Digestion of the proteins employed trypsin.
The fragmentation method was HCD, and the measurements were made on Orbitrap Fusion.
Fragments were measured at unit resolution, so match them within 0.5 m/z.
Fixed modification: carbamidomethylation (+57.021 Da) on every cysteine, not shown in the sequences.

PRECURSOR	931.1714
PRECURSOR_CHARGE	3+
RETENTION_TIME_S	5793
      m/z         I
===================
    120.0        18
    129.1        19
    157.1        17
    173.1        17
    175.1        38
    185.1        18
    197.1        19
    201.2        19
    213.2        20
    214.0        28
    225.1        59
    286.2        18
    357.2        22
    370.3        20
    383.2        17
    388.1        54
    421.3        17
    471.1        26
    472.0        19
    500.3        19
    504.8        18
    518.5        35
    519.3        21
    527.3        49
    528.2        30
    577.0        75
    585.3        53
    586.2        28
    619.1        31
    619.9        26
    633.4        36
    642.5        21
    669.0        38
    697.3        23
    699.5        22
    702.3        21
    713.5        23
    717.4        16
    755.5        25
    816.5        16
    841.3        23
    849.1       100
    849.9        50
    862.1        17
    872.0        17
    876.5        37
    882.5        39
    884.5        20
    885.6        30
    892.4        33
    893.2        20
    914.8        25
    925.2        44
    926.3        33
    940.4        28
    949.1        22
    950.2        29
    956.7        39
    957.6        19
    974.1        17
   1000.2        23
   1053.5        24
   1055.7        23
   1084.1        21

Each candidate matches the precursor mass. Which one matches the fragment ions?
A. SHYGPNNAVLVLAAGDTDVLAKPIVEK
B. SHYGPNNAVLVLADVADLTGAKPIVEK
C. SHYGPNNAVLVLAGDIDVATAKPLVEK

SHYGPNNAVLVLAGDIDVATAKPLVEK, listed as C. Series b and y, matched ions: 15 for A, 20 for B and 23 for C.

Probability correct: 0.99
Annotated peaks:
- 129.1: y1-H2O
- 197.1: a2
- 225.1: b2
- 357.2: y3-H2O or y6 2+
- 388.1: b3
- 421.3: b8 2+
- 527.3: b10 2+
- 577.0: b11 2+
- 585.3: y5
- 633.4: b12 2+
- 642.5: y12 2+
- 669.0: b13 2+
- 697.3: b14 2+
- 713.5: y6
- 841.3: b8
- 882.5: b26 3+
- 885.6: y8
- 925.2: parent-H2O 3+
- 940.4: b9
- 956.7: y9
- 957.6: y9 13C
- 1053.5: b10
- 1055.7: y10